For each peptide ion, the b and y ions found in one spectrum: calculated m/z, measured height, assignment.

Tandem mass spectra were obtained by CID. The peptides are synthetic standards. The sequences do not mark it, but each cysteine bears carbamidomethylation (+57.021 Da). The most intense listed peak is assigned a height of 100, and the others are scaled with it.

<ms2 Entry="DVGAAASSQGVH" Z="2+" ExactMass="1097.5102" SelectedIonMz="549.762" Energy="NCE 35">
<mass>156.077 215.103 255.145 272.124 312.167 343.161 378.685 414.198 440.225 442.715 485.235 492.249 527.257 572.267 614.289 659.299 685.326 756.363 787.358 827.401 844.380 884.422 943.448</mass>
<height>1 15 2 25 19 40 3 57 15 44 58 4 44 24 87 8 100 93 15 8 3 50 9</height>
<ann>"y1" "b2" "y2" "b3" "y3" "b4" "y8^2" "b5" "y4" "y10^2" "b6" "y11^2" "y5" "b7" "y6" "b8" "y7" "y8" "b9" "y9" "b10" "y10" "b11"</ann>
</ms2>

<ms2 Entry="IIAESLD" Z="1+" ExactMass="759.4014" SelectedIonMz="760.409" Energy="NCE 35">
<mass>227.175 247.129 298.213 334.161 427.255 463.203 514.287 534.241 627.371 647.325</mass>
<height>2 2 3 3 20 12 56 26 100 2</height>
<ann>"b2" "y2" "b3" "y3" "b4" "y4" "b5" "y5" "b6" "y6"</ann>
</ms2>

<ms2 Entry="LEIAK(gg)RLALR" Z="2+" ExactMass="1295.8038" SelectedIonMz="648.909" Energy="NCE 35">
<mass>243.134 288.203 356.218 359.240 413.251 427.255 435.785 469.793 471.304 472.324 505.311 527.846 561.853 592.367 628.425 669.393 825.494 870.563 938.578 941.600 1009.615 1054.684 1122.699</mass>
<height>12 4 6 7 1 7 3 1 2 13 4 100 4 37 9 3 7 1 5 1 9 1 24</height>
<ann>"b2" "y2" "b3" "y3" "b6^2" "b4" "y6^2" "b7^2" "y7^2" "y4" "b8^2" "y8^2" "b9^2" "y9^2" "y5" "b5" "b6" "y6" "b7" "y7" "b8" "y8" "b9"</ann>
</ms2>

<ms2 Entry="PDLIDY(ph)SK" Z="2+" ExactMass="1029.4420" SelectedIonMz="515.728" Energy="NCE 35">
<mass>213.087 234.145 326.171 409.688 439.255 467.202 477.174 554.282 592.201 705.286 797.312 818.370 884.344 933.396</mass>
<height>53 5 59 1 20 2 54 45 100 91 6 84 5 31</height>
<ann>"b2" "y2" "b3" "y6^2" "b4" "y7^2" "y3" "b5" "y4" "y5" "b6" "y6" "b7" "y7"</ann>
</ms2>

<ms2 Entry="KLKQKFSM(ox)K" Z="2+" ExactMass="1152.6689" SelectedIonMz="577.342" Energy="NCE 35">
<mass>242.186 249.674 264.628 294.148 370.281 381.180 387.255 392.705 430.771 456.752 498.340 504.289 513.294 528.249 626.435 656.344 773.503 784.402 860.535 912.497 1007.571 1025.581</mass>
<height>15 3 3 3 10 7 4 3 7 15 11 29 100 33 12 8 11 14 5 18 18 18</height>
<ann>"b2" "b4^2" "y4^2" "y2" "b3" "y3" "b6^2" "y6^2" "b7^2" "y7^2" "b4" "b8^2" "y8^2" "y4" "b5" "y5" "b6" "y6" "b7" "y7" "b8" "y8"</ann>
</ms2>

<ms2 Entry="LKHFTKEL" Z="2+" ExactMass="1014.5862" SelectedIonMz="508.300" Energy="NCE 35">
<mass>242.186 261.145 314.184 378.232 379.245 387.711 389.239 442.753 451.758 490.287 526.314 627.361 637.356 755.456 774.414 884.499 902.509</mass>
<height>32 2 2 14 9 50 9 100 72 40 9 6 23 14 86 3 2</height>
<ann>"b2" "y2" "b5^2" "b6^2" "b3" "y6^2" "y3" "b7^2" "y7^2" "y4" "b4" "b5" "y5" "b6" "y6" "b7" "y7"</ann>
</ms2>